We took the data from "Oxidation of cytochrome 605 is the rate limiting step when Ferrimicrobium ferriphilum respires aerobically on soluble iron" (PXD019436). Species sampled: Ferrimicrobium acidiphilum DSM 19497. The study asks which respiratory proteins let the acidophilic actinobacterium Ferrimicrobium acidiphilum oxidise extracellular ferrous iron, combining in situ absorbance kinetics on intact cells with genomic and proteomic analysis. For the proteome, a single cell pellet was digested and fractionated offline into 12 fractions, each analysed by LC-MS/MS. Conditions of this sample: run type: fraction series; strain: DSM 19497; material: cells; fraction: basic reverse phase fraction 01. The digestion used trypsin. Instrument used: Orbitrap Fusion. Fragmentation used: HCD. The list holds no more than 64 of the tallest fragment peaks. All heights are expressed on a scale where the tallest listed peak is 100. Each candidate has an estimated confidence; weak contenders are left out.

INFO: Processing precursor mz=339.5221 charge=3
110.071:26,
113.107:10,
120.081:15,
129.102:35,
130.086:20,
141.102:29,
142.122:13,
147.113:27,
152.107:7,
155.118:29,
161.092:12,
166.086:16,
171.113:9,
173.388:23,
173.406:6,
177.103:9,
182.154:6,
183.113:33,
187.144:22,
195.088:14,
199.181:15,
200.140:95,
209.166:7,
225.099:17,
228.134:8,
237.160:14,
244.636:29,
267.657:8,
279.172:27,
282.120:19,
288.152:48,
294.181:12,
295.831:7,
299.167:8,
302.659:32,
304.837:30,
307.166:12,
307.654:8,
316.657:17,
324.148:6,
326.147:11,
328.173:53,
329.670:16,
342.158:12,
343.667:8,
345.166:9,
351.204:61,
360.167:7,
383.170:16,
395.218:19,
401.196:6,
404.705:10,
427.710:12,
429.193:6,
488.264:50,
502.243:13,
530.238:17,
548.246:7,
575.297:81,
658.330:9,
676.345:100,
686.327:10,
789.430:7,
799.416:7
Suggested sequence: NLLTSHGFK
Est. probability: 0.99
Not ruled out: n/a
PTMs: none
Chemical formula: C46H73N13O13
Cleavages seen: 7 of 8
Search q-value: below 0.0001
Species: Ferrimicrobium acidiphilum
Order taken from the database: N1-L2
Labelled peaks:
110.071:26 (imm. H),
113.107:10 (?),
120.081:15 (imm. F),
129.102:35 (y1-H2O+),
130.086:20 (y1-NH3+),
141.102:29 (?),
142.122:13 (?),
147.113:27 (y1+),
152.107:7 (?),
155.118:29 (?),
161.092:12 (?),
166.086:16 (?),
171.113:9 (?),
173.388:23 (?),
173.406:6 (?),
177.103:9 (?),
182.154:6 (?),
183.113:33 (?),
187.144:22 (?),
195.088:14 (int. HG),
199.181:15 (?),
200.140:95 (a2+),
209.166:7 (?),
225.099:17 (int. SH),
228.134:8 (b2+),
237.160:14 (?),
244.636:29 (y4++),
267.657:8 (?),
279.172:27 (?),
282.120:19 (int. SHG),
288.152:48 (y5++),
294.181:12 (y2+),
295.831:7 (?),
299.167:8 (?),
302.659:32 (?),
304.837:30 (?),
307.166:12 (?),
307.654:8 (?),
316.657:17 (?),
324.148:6 (?),
326.147:11 (int. TSH),
328.173:53 (?),
329.670:16 (y6-H2O++),
342.158:12 (int. HGF),
343.667:8 (?),
345.166:9 (?),
351.204:61 (y3+),
360.167:7 (?),
383.170:16 (int. TSHG),
395.218:19 (y7++),
401.196:6 (?),
404.705:10 (?),
427.710:12 (?),
429.193:6 (int. SHGF),
488.264:50 (y4+),
502.243:13 (?),
530.238:17 (?),
548.246:7 (?),
575.297:81 (y5+),
658.330:9 (y6-H2O+),
676.345:100 (y6+),
686.327:10 (?),
789.430:7 (y7+),
799.416:7 (?)